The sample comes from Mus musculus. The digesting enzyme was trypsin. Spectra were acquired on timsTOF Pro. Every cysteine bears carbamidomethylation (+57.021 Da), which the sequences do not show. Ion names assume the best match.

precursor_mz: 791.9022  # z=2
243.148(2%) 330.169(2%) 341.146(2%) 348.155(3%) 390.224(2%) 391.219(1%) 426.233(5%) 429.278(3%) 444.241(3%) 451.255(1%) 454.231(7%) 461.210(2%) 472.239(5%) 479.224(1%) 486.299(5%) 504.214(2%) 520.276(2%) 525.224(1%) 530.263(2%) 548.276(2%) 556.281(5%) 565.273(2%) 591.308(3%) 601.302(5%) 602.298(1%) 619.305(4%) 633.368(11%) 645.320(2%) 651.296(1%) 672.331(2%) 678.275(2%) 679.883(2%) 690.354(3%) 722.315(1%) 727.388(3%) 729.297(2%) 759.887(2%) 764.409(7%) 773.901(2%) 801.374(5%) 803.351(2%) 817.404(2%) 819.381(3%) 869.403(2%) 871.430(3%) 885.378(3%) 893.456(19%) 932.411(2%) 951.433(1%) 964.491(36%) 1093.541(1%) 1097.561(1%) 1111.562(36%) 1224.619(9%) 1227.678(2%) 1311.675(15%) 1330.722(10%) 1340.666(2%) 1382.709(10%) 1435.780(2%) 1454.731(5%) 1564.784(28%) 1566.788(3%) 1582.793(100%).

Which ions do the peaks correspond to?
mz,ion
429.278,y4
486.299,y5
633.368,y6
764.409,y7
893.456,y8
964.491,y9
1111.562,y10
556.281,y10^2
1311.675,y12
1382.709,y13
727.388,y14^2
472.239,b5
619.305,b6
690.354,b7
819.381,b8
1093.541,y10-H2O
341.146,b4-H2O
454.231,b5-H2O
601.302,b6-H2O
672.331,b7-H2O
801.374,b8-H2O
932.411,b9-H2O
444.241,a5
591.308,a6
1582.793,parent
348.155,int FAE

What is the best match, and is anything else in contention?
1) EAASLFAEMFGGKPK (99%)

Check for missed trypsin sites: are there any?
Missed sites: 0.

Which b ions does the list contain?
b5, b6, b7 and b8.